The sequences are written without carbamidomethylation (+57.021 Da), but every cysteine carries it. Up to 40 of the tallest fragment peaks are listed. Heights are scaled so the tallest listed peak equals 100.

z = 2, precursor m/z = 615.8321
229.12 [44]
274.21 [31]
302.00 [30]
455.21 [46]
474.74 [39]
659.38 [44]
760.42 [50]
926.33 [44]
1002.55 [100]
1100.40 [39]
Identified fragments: y5 at 659.38, y6 at 760.42, y8 at 1002.55, b2 at 229.12
Match: VEELTLEIER
Posterior probability: 85%
PTMs: none
Molecular formula: C53H91N13O20
Theoretical neutral mass: 1229.6503 Da
Error: -0.6 ppm
Matched intensity: 51%
Bond coverage: 3 of 9
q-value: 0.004
From protein: Methylmalonyl-CoA mutase large subunit (mutB, A0A0D8FW88)
Species: Ferrimicrobium acidiphilum
Observed mass: 1229.650 Da

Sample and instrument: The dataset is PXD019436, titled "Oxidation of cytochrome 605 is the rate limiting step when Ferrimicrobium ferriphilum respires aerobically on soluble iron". The sample was sourced from Ferrimicrobium acidiphilum DSM 19497. Conditions of this sample: strain: DSM 19497; material: cells. The digesting enzyme was trypsin. Instrument: Orbitrap Fusion (fragmentation by HCD).